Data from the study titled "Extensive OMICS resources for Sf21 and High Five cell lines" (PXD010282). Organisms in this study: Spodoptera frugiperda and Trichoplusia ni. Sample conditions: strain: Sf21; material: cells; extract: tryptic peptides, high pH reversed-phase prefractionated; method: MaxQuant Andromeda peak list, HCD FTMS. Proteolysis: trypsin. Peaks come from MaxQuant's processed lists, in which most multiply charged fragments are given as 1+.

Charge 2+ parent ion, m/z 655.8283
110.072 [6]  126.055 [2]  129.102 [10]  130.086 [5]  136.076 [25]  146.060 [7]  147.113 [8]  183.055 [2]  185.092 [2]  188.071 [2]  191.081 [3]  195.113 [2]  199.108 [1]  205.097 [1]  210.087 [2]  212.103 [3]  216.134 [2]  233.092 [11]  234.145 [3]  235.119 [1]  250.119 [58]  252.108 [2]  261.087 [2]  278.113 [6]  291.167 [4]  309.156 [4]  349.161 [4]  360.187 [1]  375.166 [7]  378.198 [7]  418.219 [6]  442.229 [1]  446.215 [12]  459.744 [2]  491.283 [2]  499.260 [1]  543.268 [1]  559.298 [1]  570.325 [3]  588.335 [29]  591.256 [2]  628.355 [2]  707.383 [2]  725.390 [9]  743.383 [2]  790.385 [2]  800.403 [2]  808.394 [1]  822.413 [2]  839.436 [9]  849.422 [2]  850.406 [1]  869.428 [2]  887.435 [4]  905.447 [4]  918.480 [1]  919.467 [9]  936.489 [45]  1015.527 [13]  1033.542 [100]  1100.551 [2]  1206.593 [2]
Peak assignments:
- 110.072: immonium H
- 129.102: y1-H2O
- 130.086: y1-NH3
- 136.076: immonium Y
- 147.113: y1
- 195.113: int PP
- 212.103: int PN
- 216.134: y2-H2O
- 234.145: y2
- 235.119: int HP
- 250.119: a2
- 252.108: int NH
- 261.087: b2-NH3
- 278.113: b2
- 291.167: y3
- 309.156: int PPN
- 349.161: int PNH
- 360.187: y4-H2O
- 375.166: b3
- 378.198: y4
- 442.229: int PLSGS
- 446.215: int PPNH
- 459.744: y9-H2O^2
- 491.283: y5
- 543.268: int PPNHP
- 559.298: int PNHPL
- 570.325: y6-H2O
- 588.335: y6
- 707.383: y7-H2O
- 725.390: y7
- 822.413: y8-NH3
- 839.436: y8
- 918.480: y9-H2O
- 919.467: y9-NH3
- 936.489: y9
- 1015.527: y10-H2O
- 1033.542: y10
Peptide matches:
#1 NYPPNHPLSGSK 99%
Mods: none
Chemical formula: C58H87N17O18
Error: +0.4 ppm
Explained intensity: 85%
Bond coverage: 10 of 11
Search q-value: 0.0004